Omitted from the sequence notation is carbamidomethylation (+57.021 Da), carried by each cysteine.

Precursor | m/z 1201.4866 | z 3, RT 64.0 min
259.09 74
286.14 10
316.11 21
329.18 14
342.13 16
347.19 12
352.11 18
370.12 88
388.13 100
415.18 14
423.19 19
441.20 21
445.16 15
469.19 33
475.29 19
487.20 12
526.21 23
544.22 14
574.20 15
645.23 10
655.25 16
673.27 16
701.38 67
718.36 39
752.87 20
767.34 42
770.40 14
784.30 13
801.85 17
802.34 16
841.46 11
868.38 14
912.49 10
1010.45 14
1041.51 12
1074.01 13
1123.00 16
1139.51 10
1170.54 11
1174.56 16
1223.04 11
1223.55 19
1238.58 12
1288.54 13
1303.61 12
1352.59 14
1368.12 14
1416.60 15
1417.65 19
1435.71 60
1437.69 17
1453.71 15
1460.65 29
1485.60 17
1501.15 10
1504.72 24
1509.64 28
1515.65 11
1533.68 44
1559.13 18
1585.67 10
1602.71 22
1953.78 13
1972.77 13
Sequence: EEEVGEEEEAEGGEEAAKS[+79.9663]PPAEEAAS[+79.9663]PEKEAK (confident)
Molecular formula: C141H222N36O70P2; Error: -0.4 ppm; Backbone bonds with an ion: 11 of 32; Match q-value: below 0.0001; From protein: IF rod domain-containing protein (EGK_02917, G7N3J3); Protein's organism: Macaca mulatta; Precursor neutral mass: 3601.438 Da
Annotation: b3 388.13; b3-H2O 370.12; b2 259.09; y6 701.38; y14-H3PO4 1435.71; y14 1533.68; y14²⁺ 767.34; y14-H3PO4²⁺ 718.36; b4-H2O 469.19; y29-H3PO4²⁺ 1509.64; b5-H2O 526.21; y15-H3PO4 1602.71; int GEE 316.11; y4 475.29; y24-H3PO4²⁺ isotope 1223.55; y15-H3PO4²⁺ 801.85; b6-H2O 655.25; b6 673.27; y22-H3PO4²⁺ 1123.00; int GEEE 445.16; y27-H3PO4²⁺ 1416.60; int EEVG 415.18; b5 544.22; y9 1010.45; y7 868.38; y3-H2O 329.18; y7-H3PO4 770.40; b7-H2O 784.30; y3 347.19; b4 487.20; y24-H3PO4²⁺ 1223.04; int EVG 286.14

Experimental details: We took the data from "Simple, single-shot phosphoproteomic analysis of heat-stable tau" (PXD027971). Organisms in this study: Macaca mulatta and Rattus norvegicus. The study develops an antibody-free, single-shot LC-MS/MS method to profile phosphorylation across the whole heat-stable tau protein, first in young versus aged rat frontal cortex and then in rhesus macaque prefrontal cortex. Macaques of different ages, young (<18 years) and aged (>18 years), including an aged animal with known low tau phosphorylation, were analysed. Each sample was run as total lysate and after TiO2 phosphopeptide enrichment, using either DTT or TCEP reduction. Sample conditions: material: dorsolateral prefrontal cortex; time: 28.6 years of age; age group: aged; extract: heat-stable fraction, TiO2 phosphopeptide enrichment. Digestion protease: trypsin. Tandem mass spectra were obtained on Q Exactive.